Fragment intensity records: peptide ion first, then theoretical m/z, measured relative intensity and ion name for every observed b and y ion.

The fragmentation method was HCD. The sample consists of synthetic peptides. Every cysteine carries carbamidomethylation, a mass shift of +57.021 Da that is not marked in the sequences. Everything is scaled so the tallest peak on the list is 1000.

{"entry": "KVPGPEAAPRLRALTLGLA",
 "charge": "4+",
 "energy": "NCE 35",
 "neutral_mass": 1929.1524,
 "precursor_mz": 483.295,
 "ms2": [[661.917,1000,"y(13)^2"],[228.171,558,"b(2)"],[382.245,529,"b(4)"],[726.438,433,"y(14)^2"],[590.880,267,"y(11)^2"],[576.681,256,"b(17)^3"],[626.398,234,"y(12)^2"],[203.139,160,"y(2)"],[519.979,129,"b(15)^3"],[728.941,114,"b(14)^2"],[803.475,110,"y(16)^2"],[568.337,104,"y(17)^3"],[774.965,92,"y(15)^2"],[864.518,69,"b(17)^2"],[614.375,65,"b(18)^3"],[516.979,58,"y(15)^3"],[608.340,53,"b(6)"],[679.377,31,"b(7)"],[340.192,29,"b(7)^2"],[304.674,26,"b(6)^2"],[325.223,23,"b(3)"],[479.298,16,"b(5)"],[260.160,12,"y(3)"],[240.152,10,"b(5)^2"]]}

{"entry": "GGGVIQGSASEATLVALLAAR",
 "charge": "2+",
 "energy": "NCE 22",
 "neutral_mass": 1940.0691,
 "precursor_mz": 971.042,
 "ms2": [[1429.801,1000,"y(15)"],[512.283,865,"b(6)"],[1214.710,457,"y(12)"],[614.398,434,"y(6)"],[317.193,287,"y(3)"],[1285.747,268,"y(13)"],[998.636,263,"y(10)"],[1372.779,255,"y(14)"],[727.373,254,"b(9)"],[430.277,231,"y(4)"],[713.467,223,"y(7)"],[927.599,205,"y(9)"],[569.304,189,"b(7)"],[543.361,158,"y(5)"],[943.448,152,"b(11)"],[656.336,150,"b(8)"],[1127.678,144,"y(11)"],[246.156,121,"y(2)"],[826.551,116,"y(8)"],[1327.685,99,"b(15)"],[1228.617,87,"b(14)"],[175.119,86,"y(1)"],[814.405,84,"b(10)"],[1014.485,74,"b(12)"],[1511.806,63,"b(17)"],[1115.533,62,"b(13)"],[1398.722,59,"b(16)"],[384.224,35,"b(5)"],[1695.928,33,"b(19)"]]}

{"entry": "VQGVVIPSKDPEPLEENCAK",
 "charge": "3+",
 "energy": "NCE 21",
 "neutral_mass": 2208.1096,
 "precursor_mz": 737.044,
 "ms2": [[807.377,1000,"y(14)^2"],[991.499,844,"y(18)^2"],[913.454,684,"y(16)^2"],[480.726,583,"y(8)^2"],[228.134,552,"b(2)"],[863.919,453,"y(15)^2"],[384.224,422,"b(4)"],[960.445,250,"y(8)"],[285.156,238,"b(3)"],[596.377,224,"b(6)"],[483.293,160,"b(5)"],[625.343,146,"b(12)^2"],[1249.679,139,"b(12)"],[1186.541,88,"y(10)"],[593.774,86,"y(10)^2"],[962.988,77,"y(17)^2"],[715.335,72,"y(12)^2"],[750.309,70,"y(6)"],[863.393,49,"y(7)"],[621.266,40,"y(5)"],[1023.583,38,"b(10)"],[147.113,30,"y(1)"],[512.295,27,"b(10)^2"],[492.223,26,"y(4)"],[758.851,24,"y(13)^2"],[1055.528,20,"y(19)^2"],[1613.748,19,"y(14)"]]}

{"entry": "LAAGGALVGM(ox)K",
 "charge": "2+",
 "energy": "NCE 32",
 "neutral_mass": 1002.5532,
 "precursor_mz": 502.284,
 "ms2": [[185.128,1000,"b(2)"],[819.439,850,"y(9)"],[748.402,513,"y(8)"],[351.170,386,"y(3)"],[890.476,286,"y(10)"],[450.238,264,"y(4)"],[563.322,195,"y(5)"],[691.381,183,"y(7)"],[147.113,153,"y(1)"],[256.166,106,"b(3)"],[370.208,102,"b(5)"],[634.359,92,"y(6)"],[410.223,64,"y(9)^2"],[294.148,48,"y(2)"],[441.246,29,"b(6)"],[374.705,17,"y(8)^2"]]}

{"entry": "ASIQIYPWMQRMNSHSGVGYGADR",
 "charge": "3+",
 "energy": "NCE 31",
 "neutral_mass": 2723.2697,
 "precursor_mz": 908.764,
 "ms2": [[1024.963,1000,"y(18)^2"],[1106.494,652,"y(19)^2"],[175.119,332,"y(1)"],[1163.036,331,"y(20)^2"],[400.219,182,"b(4)"],[1227.066,152,"y(21)^2"],[881.411,127,"y(9)"],[976.436,93,"y(17)^2"],[883.396,73,"y(16)^2"],[272.160,65,"b(3)"],[513.303,63,"b(5)"],[638.289,49,"y(6)"],[159.076,48,"b(2)"],[1219.545,43,"y(12)"],[794.379,37,"y(8)"],[810.395,31,"b(13)^2"],[1350.586,30,"y(13)"],[581.268,29,"y(5)"],[994.467,26,"b(17)^2"]]}

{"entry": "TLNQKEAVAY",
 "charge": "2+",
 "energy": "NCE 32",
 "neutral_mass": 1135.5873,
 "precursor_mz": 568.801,
 "ms2": [[182.081,1000,"y(1)"],[253.118,535,"y(2)"],[785.415,438,"b(7)"],[215.139,234,"b(2)"],[884.484,207,"b(8)"],[922.463,140,"y(8)"],[714.378,107,"b(6)"],[457.241,102,"b(4)"],[680.361,89,"y(6)"],[329.182,83,"b(3)"],[955.521,68,"b(9)"],[393.211,47,"b(7)^2"],[585.336,33,"b(5)"],[808.420,29,"y(7)"],[357.693,13,"b(6)^2"]]}

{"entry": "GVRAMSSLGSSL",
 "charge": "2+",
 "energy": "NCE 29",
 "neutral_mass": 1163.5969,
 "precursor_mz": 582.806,
 "ms2": [[132.102,1000,"y(1)"],[219.134,823,"y(2)"],[946.477,562,"b(10)"],[802.424,556,"b(8)"],[859.445,519,"b(9)"],[1033.510,266,"b(11)"],[689.340,250,"b(7)"],[345.174,215,"b(7)^2"]]}

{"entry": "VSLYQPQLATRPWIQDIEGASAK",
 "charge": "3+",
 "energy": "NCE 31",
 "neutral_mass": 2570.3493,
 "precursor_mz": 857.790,
 "ms2": [[991.029,1000,"y(18)^2"],[1136.590,150,"y(20)^2"],[1055.058,116,"y(19)^2"],[821.931,66,"y(15)^2"],[300.192,65,"b(3)"],[675.367,64,"y(7)"],[433.241,59,"y(5)"],[305.182,56,"y(3)"],[147.113,56,"y(1)"],[878.473,55,"y(16)^2"],[1236.648,49,"y(22)^2"],[942.502,48,"y(17)^2"],[591.314,46,"b(5)"],[786.412,46,"y(14)^2"],[463.255,44,"b(4)"],[187.108,41,"b(2)"],[1314.669,34,"y(12)"],[562.283,33,"y(6)"],[218.150,21,"y(2)"]]}

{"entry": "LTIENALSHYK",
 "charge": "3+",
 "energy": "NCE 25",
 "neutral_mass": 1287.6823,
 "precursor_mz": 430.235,
 "ms2": [[537.783,1000,"y(9)^2"],[588.306,925,"y(10)^2"],[215.139,680,"b(2)"],[534.267,414,"y(4)"],[961.474,382,"y(8)"],[832.431,348,"y(7)"],[481.241,301,"y(8)^2"],[647.351,247,"y(5)"],[718.388,131,"y(6)"],[310.176,118,"y(2)"],[416.719,90,"y(7)^2"],[447.235,70,"y(3)"],[147.113,68,"y(1)"],[571.309,63,"b(5)"],[642.346,50,"b(6)"],[324.179,44,"y(5)^2"],[359.698,30,"y(6)^2"],[457.266,25,"b(4)"],[267.637,20,"y(4)^2"]]}

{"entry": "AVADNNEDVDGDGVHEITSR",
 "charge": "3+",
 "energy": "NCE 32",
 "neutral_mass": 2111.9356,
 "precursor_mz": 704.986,
 "ms2": [[171.113,1000,"b(2)"],[700.326,722,"y(13)^2"],[742.384,694,"y(6)"],[593.278,592,"y(11)^2"],[535.765,572,"y(10)^2"],[371.696,522,"y(6)^2"],[1185.549,496,"y(11)"],[1070.522,489,"y(10)"],[363.199,453,"y(3)"],[642.813,434,"y(12)^2"],[605.325,429,"y(5)"],[898.474,365,"y(8)"],[971.922,302,"y(18)^2"],[476.283,280,"y(4)"],[821.869,240,"y(15)^2"],[449.741,230,"y(8)^2"],[175.119,213,"y(1)"],[242.150,200,"b(3)"],[1284.618,181,"y(12)"],[878.890,165,"y(16)^2"],[764.847,161,"y(14)^2"]]}

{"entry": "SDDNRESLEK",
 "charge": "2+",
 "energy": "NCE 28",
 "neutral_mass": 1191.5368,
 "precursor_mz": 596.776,
 "ms2": [[1046.438,1000,"b(9)"],[438.233,770,"y(7)^2"],[495.746,759,"y(8)^2"],[147.113,595,"y(1)"],[917.396,568,"b(8)"],[276.155,282,"y(2)"],[804.312,249,"b(7)"],[717.280,144,"b(6)"],[476.271,123,"y(4)"],[990.485,84,"y(8)"],[553.260,80,"y(9)^2"],[389.239,70,"y(3)"],[605.314,61,"y(5)"],[203.066,37,"b(2)"],[402.660,29,"b(7)^2"],[318.093,22,"b(3)"]]}

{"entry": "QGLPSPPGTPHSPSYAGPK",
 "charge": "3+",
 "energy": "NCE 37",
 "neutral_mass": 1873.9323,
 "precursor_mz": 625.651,
 "ms2": [[696.849,1000,"y(14)^2"],[299.171,445,"b(3)"],[186.087,426,"b(2)"],[719.372,361,"y(7)"],[648.323,308,"y(13)^2"],[1040.516,303,"y(10)"],[806.404,253,"y(8)"],[147.113,242,"y(1)"],[244.166,230,"y(2)"],[301.187,188,"y(3)"],[1295.638,172,"y(13)"],[520.762,146,"y(10)^2"],[740.365,103,"y(15)^2"],[943.463,102,"y(9)"],[372.224,97,"y(4)"],[472.235,72,"y(9)^2"],[1198.585,55,"y(12)"],[535.275,46,"b(11)^2"]]}

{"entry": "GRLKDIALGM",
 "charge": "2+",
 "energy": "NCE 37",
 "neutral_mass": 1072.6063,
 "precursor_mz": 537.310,
 "ms2": [[754.457,1000,"b(7)"],[570.336,812,"b(5)"],[207.080,515,"y(2)"],[150.058,458,"y(1)"],[683.420,392,"b(6)"],[867.541,210,"b(8)"],[342.214,158,"b(6)^2"],[455.309,145,"b(4)"],[924.562,116,"b(9)"],[377.732,112,"b(7)^2"],[285.672,89,"b(5)^2"],[320.164,87,"y(3)"],[214.130,65,"b(2)"],[434.274,44,"b(8)^2"]]}

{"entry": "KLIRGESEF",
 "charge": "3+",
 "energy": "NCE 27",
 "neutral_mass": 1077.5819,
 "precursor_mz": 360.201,
 "ms2": [[166.086,1000,"y(1)"],[392.737,389,"b(7)^2"],[457.259,275,"b(8)^2"],[349.221,109,"b(6)^2"],[784.468,90,"b(7)"],[697.436,68,"b(6)"],[242.186,37,"b(2)"],[511.371,25,"b(4)"]]}